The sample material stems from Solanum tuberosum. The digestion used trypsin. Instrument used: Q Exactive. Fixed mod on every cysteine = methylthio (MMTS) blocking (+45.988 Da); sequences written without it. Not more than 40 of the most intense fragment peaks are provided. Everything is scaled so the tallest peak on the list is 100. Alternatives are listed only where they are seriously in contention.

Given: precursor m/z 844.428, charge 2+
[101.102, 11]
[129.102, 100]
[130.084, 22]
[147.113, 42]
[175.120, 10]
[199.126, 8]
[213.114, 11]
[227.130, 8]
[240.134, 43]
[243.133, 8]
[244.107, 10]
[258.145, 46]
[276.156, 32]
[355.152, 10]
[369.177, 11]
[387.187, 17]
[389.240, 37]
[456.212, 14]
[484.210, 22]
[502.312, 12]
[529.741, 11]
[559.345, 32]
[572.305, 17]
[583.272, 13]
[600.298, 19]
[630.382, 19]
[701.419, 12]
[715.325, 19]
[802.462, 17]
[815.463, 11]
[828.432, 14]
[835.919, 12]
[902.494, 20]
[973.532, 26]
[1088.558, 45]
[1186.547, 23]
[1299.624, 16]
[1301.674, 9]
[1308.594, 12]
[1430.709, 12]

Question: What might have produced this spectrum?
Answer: KEENVDASNAAGLLEK (confidence 99%)

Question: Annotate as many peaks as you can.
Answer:
m/z 147.113: y1
m/z 276.156: y2
m/z 389.240: y3
m/z 559.345: y5
m/z 630.382: y6
m/z 701.419: y7
m/z 815.463: y8
m/z 902.494: y9
m/z 973.532: y10
m/z 1088.558: y11
m/z 1301.674: y13
m/z 1430.709: y14
m/z 258.145: b2
m/z 387.187: b3
m/z 600.298: b5
m/z 715.325: b6
m/z 529.741: b10(2+)
m/z 1299.624: b13
m/z 129.102: y1-18
m/z 130.084: y1-17
m/z 240.134: b2-18
m/z 369.177: b3-18
m/z 583.272: b5-17
m/z 572.305: a5
m/z 835.919: prec-17(2+)
m/z 243.133: int LE

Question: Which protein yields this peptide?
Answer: RanBD1 domain-containing protein (KY290_029378, A0ABQ7UKK6), residues 163 to 178 (shared; other genes: 1).

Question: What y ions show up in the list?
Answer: y1, y2, y3, y5, y6, y7, y8, y9, y10, y11, y13 and y14.